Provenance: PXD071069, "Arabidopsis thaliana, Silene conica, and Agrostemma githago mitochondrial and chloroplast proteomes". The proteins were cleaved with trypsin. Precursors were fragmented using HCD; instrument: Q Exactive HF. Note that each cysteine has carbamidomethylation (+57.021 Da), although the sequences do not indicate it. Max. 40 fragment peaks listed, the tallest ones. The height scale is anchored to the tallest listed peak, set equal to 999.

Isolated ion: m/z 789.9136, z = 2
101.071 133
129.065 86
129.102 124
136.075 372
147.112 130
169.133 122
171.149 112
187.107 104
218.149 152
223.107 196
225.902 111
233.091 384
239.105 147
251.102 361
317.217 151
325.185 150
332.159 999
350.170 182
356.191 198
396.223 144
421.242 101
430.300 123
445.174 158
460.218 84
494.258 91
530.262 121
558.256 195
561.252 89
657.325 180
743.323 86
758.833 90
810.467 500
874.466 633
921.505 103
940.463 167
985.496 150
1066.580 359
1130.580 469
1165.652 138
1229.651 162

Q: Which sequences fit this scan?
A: YSVVGAQPAM[Oxidation]EIVAK (99%)

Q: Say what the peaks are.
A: imm. Q = 101.071, GA internal = 129.065, y1-H2O = 129.102, imm. Y = 136.075, y1 = 147.112, SV internal = 187.107, y2 = 218.149, a2 = 223.107, b2-H2O = 233.091, b2 = 251.102, y3 = 317.217, b3-H2O = 332.159, b3 = 350.170, VGAQ internal = 356.191, y4 = 430.300, PAM[Oxidation]E internal = 445.174, PAM[Oxidation]EI internal = 558.256, PAM[Oxidation]EIV internal = 657.325, y8-CH4SO = 810.467, y8 = 874.466, y9-NH3 = 985.496, y11-CH4SO = 1066.580, y11 = 1130.580, y12-CH4SO = 1165.652, y12 = 1229.651

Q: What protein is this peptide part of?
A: Anthranilate synthase alpha subunit 1, chloroplastic (ASA1, P32068, Arabidopsis thaliana), residues 128 to 142 (other genes whose proteins hold it: 3).